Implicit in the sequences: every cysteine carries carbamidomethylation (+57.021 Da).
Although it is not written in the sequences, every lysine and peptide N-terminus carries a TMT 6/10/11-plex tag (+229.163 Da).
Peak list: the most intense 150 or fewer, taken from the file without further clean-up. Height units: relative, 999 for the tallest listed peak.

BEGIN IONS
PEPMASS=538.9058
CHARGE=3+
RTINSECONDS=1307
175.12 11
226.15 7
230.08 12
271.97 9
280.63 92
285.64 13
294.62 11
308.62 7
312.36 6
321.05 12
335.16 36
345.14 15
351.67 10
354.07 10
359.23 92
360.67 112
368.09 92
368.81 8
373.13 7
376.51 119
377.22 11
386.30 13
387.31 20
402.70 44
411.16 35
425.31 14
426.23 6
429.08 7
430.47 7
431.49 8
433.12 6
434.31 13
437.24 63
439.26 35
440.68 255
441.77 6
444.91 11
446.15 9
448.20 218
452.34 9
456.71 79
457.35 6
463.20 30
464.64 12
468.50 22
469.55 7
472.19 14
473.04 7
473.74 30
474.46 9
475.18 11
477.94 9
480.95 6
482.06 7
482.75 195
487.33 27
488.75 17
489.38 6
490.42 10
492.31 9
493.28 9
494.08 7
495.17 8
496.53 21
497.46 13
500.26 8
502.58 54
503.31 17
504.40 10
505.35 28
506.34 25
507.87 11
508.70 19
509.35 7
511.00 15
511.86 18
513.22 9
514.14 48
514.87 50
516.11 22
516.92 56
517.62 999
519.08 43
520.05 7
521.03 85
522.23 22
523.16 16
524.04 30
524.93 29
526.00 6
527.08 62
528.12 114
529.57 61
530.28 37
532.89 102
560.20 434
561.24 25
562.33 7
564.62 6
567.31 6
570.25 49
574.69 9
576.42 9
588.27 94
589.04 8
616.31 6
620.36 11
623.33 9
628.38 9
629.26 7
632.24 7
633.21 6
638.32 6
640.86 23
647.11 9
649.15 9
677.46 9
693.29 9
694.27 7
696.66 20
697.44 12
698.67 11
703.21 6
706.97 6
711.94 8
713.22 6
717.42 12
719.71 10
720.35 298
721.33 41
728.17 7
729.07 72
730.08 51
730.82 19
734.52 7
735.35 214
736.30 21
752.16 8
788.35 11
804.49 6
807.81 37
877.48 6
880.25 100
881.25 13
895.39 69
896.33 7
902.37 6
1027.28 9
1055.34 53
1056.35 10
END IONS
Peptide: QETFCCPQCR, probability 0.98
Mods: only the fixed ones; Chemical formula: C62[13C]4H104N19[15N]O21S3; Calculated mass: 1613.6952 Da; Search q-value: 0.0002; Protein match: E3 ubiquitin-protein ligase TRIM38 (TRIM38, O00635); Taxon: Homo sapiens; Measured neutral mass: 1613.696 Da
Explained peaks:
* 280.63 = y(4)(2+)
* 335.16 = y(2)
* 360.67 = y(5)(2+)
* 368.09 = b(4)(2+)
* 439.26 = b(5)-H2O(2+)
* 440.68 = y(6)(2+)
* 448.20 = b(5)(2+)
* 463.20 = y(3)
* 487.33 = b(2)
* 514.14 = y(7)(2+)
* 528.12 = b(6)(2+)
* 532.89 = parent-H2O(3+)
* 560.20 = y(4)
* 561.24 = y(4) 13C
* 570.25 = b(3)-H2O
* 588.27 = b(3)
* 640.86 = b(8)(2+)
* 720.35 = y(5)
* 721.33 = y(5) 13C
* 735.35 = b(4)
* 736.30 = b(4) 13C
* 880.25 = y(6)
* 881.25 = y(6) 13C
* 895.39 = b(5)
* 896.33 = b(5) 13C
* 1055.34 = b(6)
* 1056.35 = b(6) 13C

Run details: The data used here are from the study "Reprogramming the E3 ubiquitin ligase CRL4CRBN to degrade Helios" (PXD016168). The sample material stems from Homo sapiens. Proteins were digested with trypsin. Precursors were fragmented using CID; instrument: Orbitrap Fusion Lumos. Fragment m/z values are accurate only to about 0.5.